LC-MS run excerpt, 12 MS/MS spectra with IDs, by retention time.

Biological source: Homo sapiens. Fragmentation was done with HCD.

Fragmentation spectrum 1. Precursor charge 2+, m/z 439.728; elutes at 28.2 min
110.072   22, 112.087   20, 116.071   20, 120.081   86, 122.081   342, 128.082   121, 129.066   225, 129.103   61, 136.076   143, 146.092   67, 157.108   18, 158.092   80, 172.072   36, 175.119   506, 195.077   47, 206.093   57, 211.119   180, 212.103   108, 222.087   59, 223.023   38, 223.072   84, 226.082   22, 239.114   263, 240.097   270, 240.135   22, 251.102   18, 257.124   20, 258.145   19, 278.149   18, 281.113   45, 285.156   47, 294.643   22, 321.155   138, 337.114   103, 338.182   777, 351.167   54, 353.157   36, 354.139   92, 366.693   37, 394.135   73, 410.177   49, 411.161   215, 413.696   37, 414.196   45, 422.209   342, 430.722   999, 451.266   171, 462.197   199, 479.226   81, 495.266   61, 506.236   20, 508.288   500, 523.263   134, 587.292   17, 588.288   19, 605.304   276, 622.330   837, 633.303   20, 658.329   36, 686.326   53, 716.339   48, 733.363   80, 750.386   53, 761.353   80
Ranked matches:
- QQNGLYR | 99%
Peaks accounted for: 112.09 is imm R-NH3; 136.08 is imm Y; 157.11 is y1-H2O; 158.09 is y1-NH3; 172.07 is NG internal; 175.12 is y1; 239.11 is b2-H2O; 240.10 is b2-NH3; 257.12 is b2; 285.16 is NGL internal; 321.16 is y2-NH3; 338.18 is y2; 353.16 is b3-H2O; 354.14 is b3-NH3; 410.18 is b4-H2O; 411.16 is b4-NH3; 430.72 is precursor-H2O^2; 451.27 is y3; 508.29 is y4; 523.26 is b5-H2O; 605.30 is y5-NH3; 622.33 is y5; 686.33 is b6-H2O; 733.36 is y6-NH3; 750.39 is y6

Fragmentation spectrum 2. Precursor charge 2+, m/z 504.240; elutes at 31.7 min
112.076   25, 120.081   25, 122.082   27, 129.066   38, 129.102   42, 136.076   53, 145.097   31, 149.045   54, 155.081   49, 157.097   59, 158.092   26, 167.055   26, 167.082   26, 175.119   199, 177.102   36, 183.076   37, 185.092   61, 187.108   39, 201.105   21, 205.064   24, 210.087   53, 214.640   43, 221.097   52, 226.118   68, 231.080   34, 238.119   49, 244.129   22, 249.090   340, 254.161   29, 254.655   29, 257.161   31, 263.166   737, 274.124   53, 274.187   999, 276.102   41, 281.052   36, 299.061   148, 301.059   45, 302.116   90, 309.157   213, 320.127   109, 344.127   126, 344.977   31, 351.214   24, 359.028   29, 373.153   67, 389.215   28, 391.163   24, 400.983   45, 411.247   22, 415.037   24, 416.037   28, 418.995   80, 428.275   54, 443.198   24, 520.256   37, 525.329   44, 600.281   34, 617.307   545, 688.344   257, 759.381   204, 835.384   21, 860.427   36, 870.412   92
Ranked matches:
- M(ox)TAAPMDVR | 90%
Peaks accounted for: 158.09 is y1-NH3; 175.12 is y1; 185.09 is b2-CH4SO; 221.10 is a2; 226.12 is TAA-H2O internal; 231.08 is b2-H2O; 244.13 is TAA internal; 249.09 is b2; 257.16 is y2-NH3; 274.19 is y2; 302.12 is b3-H2O; 309.16 is y5^2; 320.13 is b3; 344.13 is PMD internal; 373.15 is b4-H2O; 389.22 is y3; 391.16 is b4; 443.20 is PMDV internal; 520.26 is y4; 600.28 is y5-NH3; 617.31 is y5; 688.34 is y6; 759.38 is y7; 860.43 is y8

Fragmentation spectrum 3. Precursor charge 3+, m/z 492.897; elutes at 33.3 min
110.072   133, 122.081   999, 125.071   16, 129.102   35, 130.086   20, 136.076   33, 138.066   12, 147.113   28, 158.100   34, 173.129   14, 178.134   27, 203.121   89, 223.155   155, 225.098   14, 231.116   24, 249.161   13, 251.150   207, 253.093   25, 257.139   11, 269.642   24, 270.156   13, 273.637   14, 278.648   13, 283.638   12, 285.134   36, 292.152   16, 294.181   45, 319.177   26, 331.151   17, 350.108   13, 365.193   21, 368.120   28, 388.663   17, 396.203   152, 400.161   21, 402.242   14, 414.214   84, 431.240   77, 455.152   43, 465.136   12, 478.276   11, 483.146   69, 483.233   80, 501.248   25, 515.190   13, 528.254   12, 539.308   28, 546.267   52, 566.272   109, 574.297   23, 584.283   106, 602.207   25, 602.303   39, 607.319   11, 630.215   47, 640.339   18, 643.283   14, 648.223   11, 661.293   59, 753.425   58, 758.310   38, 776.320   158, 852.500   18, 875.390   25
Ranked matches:
- HIYSTVDDDHFK | 99%
Peaks accounted for: 110.07 is imm H; 129.10 is y1-H2O; 130.09 is y1-NH3; 136.08 is imm Y; 147.11 is y1; 223.16 is a2; 225.10 is DH-CO internal; 251.15 is b2; 253.09 is DH internal; 257.14 is HF-CO internal; 273.64 is y4^2; 285.13 is HF internal; 294.18 is y2; 331.15 is y5^2; 368.12 is DDH internal; 388.66 is y6^2; 396.20 is b3-H2O; 400.16 is DHF internal; 414.21 is b3; 431.24 is y3; 483.15 is DDDH internal; 483.23 is b4-H2O; 501.25 is b4; 515.19 is DDHF internal; 528.25 is y4-H2O; 546.27 is y4; 584.28 is b5-H2O; 643.28 is y5-H2O; 661.29 is y5; 758.31 is y6-H2O; 776.32 is y6; 875.39 is y7

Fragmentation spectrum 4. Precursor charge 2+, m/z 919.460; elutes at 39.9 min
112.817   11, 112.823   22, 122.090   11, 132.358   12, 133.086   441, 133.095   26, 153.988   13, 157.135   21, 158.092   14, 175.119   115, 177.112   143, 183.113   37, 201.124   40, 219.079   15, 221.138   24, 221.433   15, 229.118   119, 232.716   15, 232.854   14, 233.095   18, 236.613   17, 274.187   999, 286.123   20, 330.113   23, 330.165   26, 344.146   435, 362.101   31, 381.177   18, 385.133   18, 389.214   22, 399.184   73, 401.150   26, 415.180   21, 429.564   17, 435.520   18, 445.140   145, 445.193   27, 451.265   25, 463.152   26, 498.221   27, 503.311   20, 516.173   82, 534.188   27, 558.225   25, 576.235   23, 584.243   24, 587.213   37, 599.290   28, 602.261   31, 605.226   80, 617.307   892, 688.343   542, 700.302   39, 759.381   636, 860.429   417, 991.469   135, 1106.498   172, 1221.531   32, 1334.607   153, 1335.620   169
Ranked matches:
- IVYKIDDMTAAPMDVR | 99%
Peaks accounted for: 158.09 is y1-NH3; 175.12 is y1; 201.12 is ID-CO internal; 229.12 is ID internal; 233.10 is MT internal; 274.19 is y2; 344.15 is IDD internal; 362.10 is DDM internal; 389.21 is y3; 463.15 is DDMT internal; 602.26 is y11-H2O^2; 617.31 is y5; 688.34 is y6; 759.38 is y7; 860.43 is y8; 991.47 is y9; 1106.50 is y10; 1221.53 is y11; 1334.61 is y12; 1335.62 is y12+i

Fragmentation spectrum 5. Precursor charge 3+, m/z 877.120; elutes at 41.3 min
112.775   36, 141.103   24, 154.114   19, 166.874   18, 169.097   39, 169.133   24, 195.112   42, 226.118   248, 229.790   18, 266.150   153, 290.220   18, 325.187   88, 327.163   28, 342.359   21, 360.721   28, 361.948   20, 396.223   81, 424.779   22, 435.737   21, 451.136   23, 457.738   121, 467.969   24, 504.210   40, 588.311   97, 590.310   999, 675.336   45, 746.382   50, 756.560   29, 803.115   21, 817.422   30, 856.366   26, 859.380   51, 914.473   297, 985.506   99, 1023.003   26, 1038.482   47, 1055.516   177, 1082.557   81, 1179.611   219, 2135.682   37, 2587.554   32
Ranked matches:
- PVPYNEGLGQPQVAPPAPAASPAASSR | 90%
Peaks accounted for: 141.10 is AP-CO internal; 169.10 is AP internal; 169.13 is a2; 195.11 is PP internal; 226.12 is QP internal; 266.15 is APP internal; 325.19 is PQV internal; 396.22 is LGQP internal; 457.74 is y10^2; 504.21 is PYNE internal; 588.31 is y6; 590.31 is y13^2; 675.34 is y7; 746.38 is y8; 817.42 is y9; 914.47 is y10; 985.51 is y11; 1038.48 is b10-NH3; 1055.52 is b10; 1082.56 is y12; 1179.61 is y13

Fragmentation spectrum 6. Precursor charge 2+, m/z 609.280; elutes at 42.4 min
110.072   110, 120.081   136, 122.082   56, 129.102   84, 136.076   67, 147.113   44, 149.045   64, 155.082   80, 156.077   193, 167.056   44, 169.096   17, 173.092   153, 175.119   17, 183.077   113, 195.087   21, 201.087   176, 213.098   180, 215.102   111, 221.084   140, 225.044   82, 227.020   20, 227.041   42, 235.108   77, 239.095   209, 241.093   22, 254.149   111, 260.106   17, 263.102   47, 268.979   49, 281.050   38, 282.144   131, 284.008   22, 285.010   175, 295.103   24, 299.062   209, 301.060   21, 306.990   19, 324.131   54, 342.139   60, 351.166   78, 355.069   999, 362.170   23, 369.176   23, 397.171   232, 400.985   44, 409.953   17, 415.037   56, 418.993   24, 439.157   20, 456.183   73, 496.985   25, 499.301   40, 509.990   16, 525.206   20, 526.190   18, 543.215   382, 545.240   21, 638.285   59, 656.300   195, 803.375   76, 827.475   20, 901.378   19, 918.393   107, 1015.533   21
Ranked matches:
- Q(deam)AVDFLSNEGH | 90%
Peaks accounted for: 110.07 is imm H; 120.08 is imm F; 156.08 is y1; 173.09 is a2; 183.08 is b2-H2O; 195.09 is y2-H2O; 201.09 is b2; 213.10 is y2; 215.10 is VD internal; 263.10 is y5-H2O^2; 282.14 is b3-H2O; 324.13 is y3-H2O; 342.14 is y3; 362.17 is VDF internal; 397.17 is b4-H2O; 439.16 is y4-NH3; 456.18 is y4; 525.21 is y5-H2O; 526.19 is y5-NH3; 543.22 is y5; 638.29 is y6-H2O; 656.30 is y6; 803.38 is y7; 918.39 is y8

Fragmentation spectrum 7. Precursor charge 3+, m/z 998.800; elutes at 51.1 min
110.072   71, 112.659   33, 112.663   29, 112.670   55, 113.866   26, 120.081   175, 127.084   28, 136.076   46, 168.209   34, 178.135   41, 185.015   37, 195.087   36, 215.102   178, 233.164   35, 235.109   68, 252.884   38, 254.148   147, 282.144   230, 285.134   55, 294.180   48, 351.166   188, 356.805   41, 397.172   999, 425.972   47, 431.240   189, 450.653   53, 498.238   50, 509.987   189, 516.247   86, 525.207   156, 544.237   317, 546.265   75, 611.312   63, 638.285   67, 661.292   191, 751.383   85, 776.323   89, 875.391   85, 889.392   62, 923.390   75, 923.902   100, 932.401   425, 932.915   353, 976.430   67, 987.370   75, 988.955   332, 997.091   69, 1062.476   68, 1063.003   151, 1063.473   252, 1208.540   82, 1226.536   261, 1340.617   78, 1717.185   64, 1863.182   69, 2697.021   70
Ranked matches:
- (ac)-SSIKQAVDFLSNEGHIYSTVDDDHFK | 90%
Peaks accounted for: 110.07 is imm H; 120.08 is imm F; 136.08 is imm Y; 294.18 is y2; 431.24 is y3; 546.27 is y4; 661.29 is y5; 776.32 is y6; 875.39 is y7; 923.39 is y16-H2O^2; 923.90 is y16-NH3^2; 932.40 is y16^2; 976.43 is y8; 988.96 is y17^2; 1062.48 is y18^2; 1063.47 is y9; 1208.54 is y10-H2O; 1226.54 is y10

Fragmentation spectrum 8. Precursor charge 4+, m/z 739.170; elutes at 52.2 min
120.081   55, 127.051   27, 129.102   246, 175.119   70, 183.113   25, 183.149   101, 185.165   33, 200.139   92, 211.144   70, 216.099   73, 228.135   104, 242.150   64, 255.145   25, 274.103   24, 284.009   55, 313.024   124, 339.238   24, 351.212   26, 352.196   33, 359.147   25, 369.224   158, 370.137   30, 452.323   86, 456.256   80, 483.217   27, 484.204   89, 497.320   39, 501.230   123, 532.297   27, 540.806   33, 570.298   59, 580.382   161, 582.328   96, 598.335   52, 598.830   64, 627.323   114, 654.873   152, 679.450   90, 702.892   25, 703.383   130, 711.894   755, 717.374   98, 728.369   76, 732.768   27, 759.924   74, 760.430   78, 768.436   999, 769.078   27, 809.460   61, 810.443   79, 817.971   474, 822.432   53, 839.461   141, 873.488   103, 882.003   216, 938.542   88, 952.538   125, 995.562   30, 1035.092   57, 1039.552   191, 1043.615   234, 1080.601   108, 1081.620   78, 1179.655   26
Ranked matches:
- (pyro)-QKGDTNIKPILQVINIRPITTGNSPPR | 99%
Peaks accounted for: 175.12 is y1; 183.15 is PI-CO internal; 200.14 is NI-CO internal; 211.14 is PI internal; 216.10 is TN internal; 228.14 is NI internal; 242.15 is LQ internal; 255.15 is y2-NH3; 274.10 is GDT internal; 339.24 is IKP internal; 351.21 is y3-H2O; 352.20 is y3-NH3; 369.22 is y3; 452.32 is IKPI internal; 456.26 is y4; 497.32 is INIR internal; 570.30 is y5; 598.34 is y11^2; 627.32 is y6; 654.87 is y12^2; 702.89 is y13-H2O^2; 703.38 is y13-NH3^2; 711.89 is y13^2; 728.37 is y7; 759.92 is y14-NH3^2; 760.43 is y14-NH3^2+i; 768.44 is y14^2; 809.46 is y15-NH3^2; 817.97 is y15^2; 873.49 is y16-NH3^2; 882.00 is y16^2; 938.54 is y17^2; 1035.09 is y19-NH3^2; 1039.55 is y10; 1043.62 is y19^2

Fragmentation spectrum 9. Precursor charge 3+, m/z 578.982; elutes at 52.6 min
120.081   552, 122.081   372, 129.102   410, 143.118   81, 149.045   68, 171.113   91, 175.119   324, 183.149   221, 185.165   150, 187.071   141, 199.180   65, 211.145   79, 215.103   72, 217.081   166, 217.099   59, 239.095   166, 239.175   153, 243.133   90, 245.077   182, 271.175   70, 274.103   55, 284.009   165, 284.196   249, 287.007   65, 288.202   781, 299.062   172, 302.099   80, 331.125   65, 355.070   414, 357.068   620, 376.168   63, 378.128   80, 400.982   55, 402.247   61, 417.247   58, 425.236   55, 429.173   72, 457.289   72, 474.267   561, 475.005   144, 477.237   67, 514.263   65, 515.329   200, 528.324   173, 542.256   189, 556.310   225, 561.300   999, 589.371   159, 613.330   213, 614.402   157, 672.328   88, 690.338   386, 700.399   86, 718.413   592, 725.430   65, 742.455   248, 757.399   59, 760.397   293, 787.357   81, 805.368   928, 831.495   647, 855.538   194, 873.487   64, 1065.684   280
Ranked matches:
- KLFSLELVDESGEIR | 99%
Peaks accounted for: 120.08 is imm F; 175.12 is y1; 187.07 is GE internal; 215.10 is VD internal; 217.08 is ES internal; 243.13 is LE internal; 245.08 is DE internal; 271.18 is y2-NH3; 274.10 is ESG internal; 288.20 is y2; 417.25 is y3; 474.27 is y4; 477.24 is FSLE internal; 561.30 is y5; 589.37 is b5; 672.33 is y6-H2O; 690.34 is y6; 700.40 is b6-H2O; 718.41 is b6; 787.36 is y7-H2O; 805.37 is y7; 831.50 is b7

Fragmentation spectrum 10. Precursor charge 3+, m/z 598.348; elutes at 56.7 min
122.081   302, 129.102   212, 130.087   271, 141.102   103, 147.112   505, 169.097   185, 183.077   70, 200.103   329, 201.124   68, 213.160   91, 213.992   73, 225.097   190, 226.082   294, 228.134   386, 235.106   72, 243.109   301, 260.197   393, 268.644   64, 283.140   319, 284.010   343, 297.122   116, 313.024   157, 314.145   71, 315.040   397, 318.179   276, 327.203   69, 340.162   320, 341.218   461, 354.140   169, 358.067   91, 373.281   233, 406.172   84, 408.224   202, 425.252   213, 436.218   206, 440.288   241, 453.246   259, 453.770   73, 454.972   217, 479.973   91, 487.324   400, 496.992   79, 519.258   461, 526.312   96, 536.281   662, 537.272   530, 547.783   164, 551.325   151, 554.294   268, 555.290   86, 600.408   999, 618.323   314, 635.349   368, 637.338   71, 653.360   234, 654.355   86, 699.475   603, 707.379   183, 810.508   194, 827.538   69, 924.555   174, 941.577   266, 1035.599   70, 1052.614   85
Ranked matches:
- PANGLTVAQNQVLNLIK | 99%
Peaks accounted for: 129.10 is y1-H2O; 130.09 is y1-NH3; 141.10 is a2; 147.11 is y1; 169.10 is b2; 200.10 is AQ internal; 201.12 is TV internal; 213.16 is VL internal; 228.13 is QV internal; 243.11 is QN internal; 260.20 is y2; 283.14 is b3; 314.15 is AQN internal; 327.20 is VLN internal; 340.16 is b4; 341.22 is QVL internal; 373.28 is y3; 425.25 is a5; 436.22 is b5-NH3; 440.29 is VLNL internal; 453.25 is b5; 487.32 is y4; 536.28 is b6-H2O; 537.27 is b6-NH3; 554.29 is b6; 600.41 is y5; 635.35 is b7-H2O; 653.36 is b7; 699.48 is y6; 707.38 is b8-NH3; 810.51 is y7-NH3; 827.54 is y7; 924.56 is y8-NH3; 941.58 is y8; 1052.61 is y9-NH3

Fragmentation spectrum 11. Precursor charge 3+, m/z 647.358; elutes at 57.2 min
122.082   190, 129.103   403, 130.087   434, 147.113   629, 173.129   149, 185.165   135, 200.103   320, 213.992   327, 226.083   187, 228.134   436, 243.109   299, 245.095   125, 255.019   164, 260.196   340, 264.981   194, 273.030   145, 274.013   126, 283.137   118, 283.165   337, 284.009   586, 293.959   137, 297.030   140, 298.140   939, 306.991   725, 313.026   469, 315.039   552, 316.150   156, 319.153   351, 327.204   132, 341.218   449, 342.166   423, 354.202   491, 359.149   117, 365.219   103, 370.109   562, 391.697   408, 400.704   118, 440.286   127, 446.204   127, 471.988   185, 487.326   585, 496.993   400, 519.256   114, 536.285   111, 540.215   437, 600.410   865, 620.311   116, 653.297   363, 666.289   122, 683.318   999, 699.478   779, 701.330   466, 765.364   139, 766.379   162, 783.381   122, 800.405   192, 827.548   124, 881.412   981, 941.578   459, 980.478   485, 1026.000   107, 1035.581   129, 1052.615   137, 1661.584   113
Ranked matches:
- M(ox)PANGLTVAQNQVLNLIK | 99%
Peaks accounted for: 129.10 is y1-H2O; 130.09 is y1-NH3; 147.11 is y1; 243.11 is ANG internal; 245.10 is b2; 260.20 is y2; 327.20 is VLN internal; 341.22 is QVL internal; 440.29 is VLNL internal; 487.33 is y4; 536.29 is b6-CH4SO; 600.41 is y5; 683.32 is b7-H2O; 699.48 is y6; 701.33 is b7; 783.38 is b8-NH3; 800.41 is b8; 827.55 is y7; 941.58 is y8; 1052.62 is y9-NH3

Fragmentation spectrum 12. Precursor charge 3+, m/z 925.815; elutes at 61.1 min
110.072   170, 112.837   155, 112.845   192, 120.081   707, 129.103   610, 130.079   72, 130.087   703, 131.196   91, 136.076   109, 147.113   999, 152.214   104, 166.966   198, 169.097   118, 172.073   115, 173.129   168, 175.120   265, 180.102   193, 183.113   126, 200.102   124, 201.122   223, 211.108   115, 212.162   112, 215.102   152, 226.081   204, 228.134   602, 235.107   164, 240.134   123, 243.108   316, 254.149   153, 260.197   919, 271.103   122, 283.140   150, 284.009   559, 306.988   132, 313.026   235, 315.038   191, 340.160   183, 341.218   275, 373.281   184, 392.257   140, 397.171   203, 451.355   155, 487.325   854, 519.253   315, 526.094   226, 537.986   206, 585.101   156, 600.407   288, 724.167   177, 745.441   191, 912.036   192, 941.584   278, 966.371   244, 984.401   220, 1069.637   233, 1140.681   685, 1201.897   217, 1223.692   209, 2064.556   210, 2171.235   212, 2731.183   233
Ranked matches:
- AGNFGGNSFMPANGLTVAQNQVLNLIK | 90%
Peaks accounted for: 120.08 is imm F; 129.10 is y1-H2O; 130.09 is y1-NH3; 147.11 is y1; 169.10 is PA internal; 172.07 is GN internal; 173.13 is TV-CO internal; 183.11 is TV-H2O internal; 200.10 is AQ internal; 201.12 is TV internal; 226.08 is b3-NH3; 228.13 is QV internal; 235.11 is SF internal; 243.11 is b3; 260.20 is y2; 283.14 is PAN internal; 340.16 is PANG internal; 341.22 is QVL internal; 373.28 is y3; 487.33 is y4; 600.41 is y5; 941.58 is y8; 966.37 is b10-NH3; 1069.64 is y9; 1140.68 is y10